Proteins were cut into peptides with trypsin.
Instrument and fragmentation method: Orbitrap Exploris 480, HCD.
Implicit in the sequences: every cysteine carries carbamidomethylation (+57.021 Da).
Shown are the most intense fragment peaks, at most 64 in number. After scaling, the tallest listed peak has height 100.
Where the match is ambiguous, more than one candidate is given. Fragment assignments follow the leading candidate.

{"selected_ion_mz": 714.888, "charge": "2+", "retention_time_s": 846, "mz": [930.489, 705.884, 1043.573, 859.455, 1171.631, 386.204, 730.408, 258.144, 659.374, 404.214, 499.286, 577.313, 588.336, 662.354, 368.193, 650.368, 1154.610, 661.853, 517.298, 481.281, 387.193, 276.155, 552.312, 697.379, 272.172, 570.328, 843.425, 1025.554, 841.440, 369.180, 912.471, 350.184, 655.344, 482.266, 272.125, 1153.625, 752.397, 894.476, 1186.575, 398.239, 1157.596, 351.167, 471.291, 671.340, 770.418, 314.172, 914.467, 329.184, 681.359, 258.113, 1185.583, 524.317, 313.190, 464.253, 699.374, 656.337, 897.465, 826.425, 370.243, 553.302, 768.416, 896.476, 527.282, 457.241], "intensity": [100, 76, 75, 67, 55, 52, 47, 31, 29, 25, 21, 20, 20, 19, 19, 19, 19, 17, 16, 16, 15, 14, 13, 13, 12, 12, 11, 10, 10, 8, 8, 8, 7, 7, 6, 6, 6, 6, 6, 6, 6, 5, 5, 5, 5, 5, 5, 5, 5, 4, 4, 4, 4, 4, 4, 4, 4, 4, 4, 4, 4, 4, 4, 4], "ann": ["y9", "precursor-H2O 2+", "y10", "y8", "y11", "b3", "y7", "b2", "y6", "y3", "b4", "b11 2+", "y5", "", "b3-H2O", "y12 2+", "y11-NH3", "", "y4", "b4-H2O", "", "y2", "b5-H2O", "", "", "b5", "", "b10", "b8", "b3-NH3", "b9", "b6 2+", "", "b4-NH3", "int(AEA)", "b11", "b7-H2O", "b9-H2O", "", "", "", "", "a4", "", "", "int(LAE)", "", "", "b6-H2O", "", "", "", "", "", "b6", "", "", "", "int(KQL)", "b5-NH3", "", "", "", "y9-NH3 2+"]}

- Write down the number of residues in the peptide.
  13 amino acid residues.

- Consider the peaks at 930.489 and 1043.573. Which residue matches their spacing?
  A gap of 113.084 fits leucine or isoleucine (L/I), residue mass 113.084.

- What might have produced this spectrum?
  EKQLAEAAAIQEK 99%

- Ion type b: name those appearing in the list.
  b2, b3, b4, b5, b6, b8, b9, b10 and b11.

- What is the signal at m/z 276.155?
  Ion: y2. m/z: 276.155. Corresponds to the last 2 residues (EK), charge 1+.

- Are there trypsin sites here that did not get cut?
  Cleavage was missed after K2, for a total of 1.

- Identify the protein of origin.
  Inner membrane protein YqiK (MXAN_3571, Q1D6G2), residues 539 to 551.